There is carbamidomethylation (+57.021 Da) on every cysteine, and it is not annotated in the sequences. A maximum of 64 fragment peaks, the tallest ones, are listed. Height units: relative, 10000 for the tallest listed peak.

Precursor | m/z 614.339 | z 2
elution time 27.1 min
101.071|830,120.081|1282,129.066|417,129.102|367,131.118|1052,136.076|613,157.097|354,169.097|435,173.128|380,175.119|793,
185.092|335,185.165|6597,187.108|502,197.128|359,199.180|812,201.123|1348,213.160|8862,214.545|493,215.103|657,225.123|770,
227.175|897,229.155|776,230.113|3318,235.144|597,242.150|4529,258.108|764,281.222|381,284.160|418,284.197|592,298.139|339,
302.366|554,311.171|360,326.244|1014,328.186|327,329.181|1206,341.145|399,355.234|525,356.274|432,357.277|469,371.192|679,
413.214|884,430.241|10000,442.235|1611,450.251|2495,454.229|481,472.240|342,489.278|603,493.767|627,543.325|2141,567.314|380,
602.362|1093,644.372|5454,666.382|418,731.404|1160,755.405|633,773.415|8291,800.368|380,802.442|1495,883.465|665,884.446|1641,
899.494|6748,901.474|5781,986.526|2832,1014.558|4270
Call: GAISPAELNSIR (near certain, 99%)
PTMs: none; Monoisotopic mass: 1226.6619 Da; Explained intensity: 24%; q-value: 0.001; Species: Legionella pneumophila; Precursor neutral mass: 1226.663 Da; Cleavage: one end was not made by the enzyme
Labelled peaks:
101.071|830 = a2,120.081|1282 = unknown,129.066|417 = b2,129.102|367 = unknown,131.118|1052 = unknown,136.076|613 = unknown,157.097|354 = unknown,169.097|435 = unknown,173.128|380 = unknown,175.119|793 = y1,
185.092|335 = unknown,185.165|6597 = unknown,187.108|502 = unknown,197.128|359 = unknown,199.180|812 = unknown,201.123|1348 = unknown,213.160|8862 = unknown,214.545|493 = unknown,215.103|657 = unknown,225.123|770 = unknown,
227.175|897 = unknown,229.155|776 = unknown,230.113|3318 = unknown,235.144|597 = unknown,242.150|4529 = b3,258.108|764 = unknown,281.222|381 = unknown,284.160|418 = unknown,284.197|592 = unknown,298.139|339 = int. PAE,
302.366|554 = unknown,311.171|360 = b4-H2O,326.244|1014 = unknown,328.186|327 = unknown,329.181|1206 = b4,341.145|399 = unknown,355.234|525 = unknown,356.274|432 = unknown,357.277|469 = unknown,371.192|679 = unknown,
413.214|884 = unknown,430.241|10000 = unknown,442.235|1611 = unknown,450.251|2495 = y8^2+,454.229|481 = unknown,472.240|342 = unknown,489.278|603 = y4,493.767|627 = y9^2+,543.325|2141 = unknown,567.314|380 = unknown,
602.362|1093 = y5,644.372|5454 = unknown,666.382|418 = unknown,731.404|1160 = y6,755.405|633 = unknown,773.415|8291 = unknown,800.368|380 = unknown,802.442|1495 = y7,883.465|665 = unknown,884.446|1641 = unknown,
899.494|6748 = y8,901.474|5781 = unknown,986.526|2832 = y9,1014.558|4270 = unknown

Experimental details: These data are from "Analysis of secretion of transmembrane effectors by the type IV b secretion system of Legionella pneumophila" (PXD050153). Sampled organism(s): Legionella pneumophila. Peptides were produced with trypsin as the protease. Which instrument and fragmentation? Q Exactive and HCD.